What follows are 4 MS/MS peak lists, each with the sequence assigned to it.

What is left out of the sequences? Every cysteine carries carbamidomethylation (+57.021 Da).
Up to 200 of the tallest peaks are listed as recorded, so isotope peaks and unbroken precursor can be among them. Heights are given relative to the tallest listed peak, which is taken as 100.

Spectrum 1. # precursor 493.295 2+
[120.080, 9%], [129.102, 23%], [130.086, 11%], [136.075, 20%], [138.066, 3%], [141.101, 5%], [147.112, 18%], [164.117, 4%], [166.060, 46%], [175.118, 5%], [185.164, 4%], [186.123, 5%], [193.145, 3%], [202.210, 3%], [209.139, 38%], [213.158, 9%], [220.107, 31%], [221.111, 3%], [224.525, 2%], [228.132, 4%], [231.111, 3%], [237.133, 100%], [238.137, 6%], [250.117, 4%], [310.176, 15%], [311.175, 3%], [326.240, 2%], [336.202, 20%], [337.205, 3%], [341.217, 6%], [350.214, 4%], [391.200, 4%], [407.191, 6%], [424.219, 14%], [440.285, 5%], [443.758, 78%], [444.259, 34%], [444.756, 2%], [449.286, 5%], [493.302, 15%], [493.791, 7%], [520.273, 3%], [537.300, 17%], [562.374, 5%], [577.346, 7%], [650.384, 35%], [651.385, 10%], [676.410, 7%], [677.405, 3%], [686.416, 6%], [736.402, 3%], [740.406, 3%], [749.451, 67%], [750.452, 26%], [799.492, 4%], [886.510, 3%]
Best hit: VHVILNYK - confident
Molecular formula: C47H76N12O11 | Organism: Caenorhabditis elegans | Observed mass: 984.575 Da
Peaks accounted for: 129.10 is y1-H2O | 130.09 is y1-NH3 | 136.08 is immonium Y | 147.11 is y1 | 185.16 is internal-VI-CO | 209.14 is a2 | 213.16 is internal-VI | 228.13 is internal-LN | 237.13 is b2 | 238.14 is b2 iso1 | 310.18 is y2 | 326.24 is internal-VIL | 336.20 is b3 | 337.21 is b3 iso1 | 341.22 is internal-ILN | 350.21 is internal-HVI | 407.19 is y3-NH3 | 424.22 is y3 | 440.29 is internal-VILN | 443.76 is y7 2+ | 444.26 is y7 2+ iso1 | 449.29 is b4 | 520.27 is y4-NH3 | 537.30 is y4 | 650.38 is y5 | 651.39 is y5 iso1 | 676.41 is b6 | 749.45 is y6 | 750.45 is y6 iso1 | 886.51 is y7

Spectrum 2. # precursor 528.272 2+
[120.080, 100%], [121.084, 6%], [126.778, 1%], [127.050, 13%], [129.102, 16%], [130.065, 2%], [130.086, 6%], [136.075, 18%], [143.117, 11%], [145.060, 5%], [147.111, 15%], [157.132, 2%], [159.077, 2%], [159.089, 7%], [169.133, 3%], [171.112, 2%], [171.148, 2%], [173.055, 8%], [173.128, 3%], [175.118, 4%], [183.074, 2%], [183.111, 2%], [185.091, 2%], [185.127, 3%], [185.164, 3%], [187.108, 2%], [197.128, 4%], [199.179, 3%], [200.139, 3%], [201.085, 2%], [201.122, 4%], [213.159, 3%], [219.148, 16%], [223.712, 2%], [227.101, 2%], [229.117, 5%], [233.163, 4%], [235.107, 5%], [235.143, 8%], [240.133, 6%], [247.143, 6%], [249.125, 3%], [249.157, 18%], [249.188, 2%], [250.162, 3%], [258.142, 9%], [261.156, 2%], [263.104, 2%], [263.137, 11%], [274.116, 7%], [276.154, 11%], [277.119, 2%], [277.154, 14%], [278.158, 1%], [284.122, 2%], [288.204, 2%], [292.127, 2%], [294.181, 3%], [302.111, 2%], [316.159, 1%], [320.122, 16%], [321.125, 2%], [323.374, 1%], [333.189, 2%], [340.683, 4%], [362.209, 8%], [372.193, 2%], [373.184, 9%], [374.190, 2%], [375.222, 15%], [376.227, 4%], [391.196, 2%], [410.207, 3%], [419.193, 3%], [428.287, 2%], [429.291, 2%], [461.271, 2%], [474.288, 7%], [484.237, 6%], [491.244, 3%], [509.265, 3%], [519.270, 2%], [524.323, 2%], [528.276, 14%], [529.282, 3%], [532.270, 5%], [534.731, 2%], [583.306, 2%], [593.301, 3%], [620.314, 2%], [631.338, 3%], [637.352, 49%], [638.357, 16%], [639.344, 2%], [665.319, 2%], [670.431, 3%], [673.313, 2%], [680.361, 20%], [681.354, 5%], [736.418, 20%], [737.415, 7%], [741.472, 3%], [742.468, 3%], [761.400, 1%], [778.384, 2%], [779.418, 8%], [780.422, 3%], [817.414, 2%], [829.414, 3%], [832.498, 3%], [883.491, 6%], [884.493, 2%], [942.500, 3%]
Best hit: GDFVYVVEK - confident
Molecular formula: C50H74N10O15 | Organism: Caenorhabditis elegans | Observed mass: 1054.529 Da
Peaks accounted for: 120.08 is immonium F | 121.08 is immonium F iso1 | 129.10 is y1-H2O | 130.09 is y1-NH3 | 136.08 is immonium Y | 145.06 is a2 | 147.11 is y1 | 173.06 is b2 | 201.12 is internal-VE-CO | 219.15 is internal-FV-CO | 229.12 is internal-VE | 235.14 is internal-VY-CO | 247.14 is internal-FV | 258.14 is y2-H2O | 263.14 is internal-VY | 276.15 is y2 | 292.13 is a3 | 302.11 is b3-H2O | 320.12 is b3 | 321.13 is b3 iso1 | 375.22 is y3 | 376.23 is y3 iso1 | 391.20 is a4 | 410.21 is internal-FVY | 419.19 is b4 | 461.27 is internal-VYVV | 474.29 is y4 | 491.24 is y8-NH3 2+ | 519.27 is precursor-H2O 2+ | 637.35 is y5 | 638.36 is y5 iso1 | 736.42 is y6 | 737.42 is y6 iso1 | 883.49 is y7 | 884.49 is y7 iso1

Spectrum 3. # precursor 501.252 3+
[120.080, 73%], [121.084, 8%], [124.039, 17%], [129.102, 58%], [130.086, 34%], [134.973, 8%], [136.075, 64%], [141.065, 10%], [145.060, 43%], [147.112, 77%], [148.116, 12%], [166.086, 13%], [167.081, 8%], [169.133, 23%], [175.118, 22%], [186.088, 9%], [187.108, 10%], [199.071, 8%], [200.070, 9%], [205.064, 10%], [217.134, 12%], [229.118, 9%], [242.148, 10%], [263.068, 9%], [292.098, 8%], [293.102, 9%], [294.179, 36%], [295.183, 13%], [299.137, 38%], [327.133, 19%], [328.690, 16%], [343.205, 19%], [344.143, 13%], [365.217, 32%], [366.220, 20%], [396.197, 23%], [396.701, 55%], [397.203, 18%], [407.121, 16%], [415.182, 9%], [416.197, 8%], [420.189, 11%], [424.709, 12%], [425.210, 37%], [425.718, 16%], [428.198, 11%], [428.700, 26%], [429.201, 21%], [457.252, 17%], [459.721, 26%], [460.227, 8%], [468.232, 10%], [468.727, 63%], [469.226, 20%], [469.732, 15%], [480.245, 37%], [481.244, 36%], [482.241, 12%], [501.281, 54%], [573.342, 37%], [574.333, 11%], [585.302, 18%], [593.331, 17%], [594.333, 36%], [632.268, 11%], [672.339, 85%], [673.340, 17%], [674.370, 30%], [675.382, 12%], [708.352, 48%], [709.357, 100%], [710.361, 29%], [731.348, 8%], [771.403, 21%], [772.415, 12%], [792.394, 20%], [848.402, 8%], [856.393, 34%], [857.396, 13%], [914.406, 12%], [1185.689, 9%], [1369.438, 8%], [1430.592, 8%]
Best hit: LMSDANVVSQNPAR - probable
Molecular formula: C61H104N20O22S | Organism: Caenorhabditis elegans | Observed mass: 1500.734 Da
Peaks accounted for: 175.12 is y1 | 217.13 is a2 | 343.21 is y3 | 457.25 is y4 | 585.30 is y5 | 632.27 is b6 | 672.34 is y6 | 673.34 is y6 iso1 | 731.35 is b7 | 771.40 is y7

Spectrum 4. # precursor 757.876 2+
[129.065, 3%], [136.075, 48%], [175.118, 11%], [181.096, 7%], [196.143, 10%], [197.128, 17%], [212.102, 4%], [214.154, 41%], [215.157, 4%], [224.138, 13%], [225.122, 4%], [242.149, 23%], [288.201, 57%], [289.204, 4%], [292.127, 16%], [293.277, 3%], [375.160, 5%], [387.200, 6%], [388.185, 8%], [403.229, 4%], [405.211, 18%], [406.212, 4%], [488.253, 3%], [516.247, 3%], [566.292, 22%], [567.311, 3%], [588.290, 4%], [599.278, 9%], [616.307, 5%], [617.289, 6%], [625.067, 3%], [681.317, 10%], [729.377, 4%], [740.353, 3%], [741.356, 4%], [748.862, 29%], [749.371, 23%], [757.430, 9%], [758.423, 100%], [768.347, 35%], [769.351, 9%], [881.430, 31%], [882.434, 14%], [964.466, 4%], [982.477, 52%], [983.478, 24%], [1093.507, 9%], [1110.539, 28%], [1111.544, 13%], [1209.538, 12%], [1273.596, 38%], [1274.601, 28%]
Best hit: QLYQTLSDYDIR - confident
Molecular formula: C67H103N17O23 | Organism: Caenorhabditis elegans | Observed mass: 1513.737 Da
Peaks accounted for: 136.08 is immonium Y | 175.12 is y1 | 214.15 is a2 | 215.16 is a2 iso1 | 224.14 is b2-H2O | 225.12 is b2-NH3 | 242.15 is b2 | 288.20 is y2 | 289.20 is y2 iso1 | 292.13 is internal-YQ | 387.20 is b3-H2O | 388.19 is b3-NH3 | 403.23 is y3 | 405.21 is b3 | 406.21 is b3 iso1 | 516.25 is b4-NH3 | 566.29 is y4 | 616.31 is b5-H2O | 617.29 is b5-NH3 | 681.32 is y5 | 748.86 is precursor-H2O 2+ | 768.35 is y6 | 769.35 is y6 iso1 | 881.43 is y7 | 882.43 is y7 iso1 | 964.47 is y8-H2O | 982.48 is y8 | 983.48 is y8 iso1 | 1093.51 is y9-NH3 | 1110.54 is y9 | 1111.54 is y9 iso1 | 1209.54 is b10-H2O | 1273.60 is y10 | 1274.60 is y10 iso1

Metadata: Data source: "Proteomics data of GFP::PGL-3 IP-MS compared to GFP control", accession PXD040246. Taxon: Caenorhabditis elegans. The sample: material: embryos; treatment: heat stress (26 °C); extract: GFP-Trap immunoprecipitation. The digest was prepared with trypsin. Instrument used: Orbitrap Exploris 480. Fragmentation used: HCD.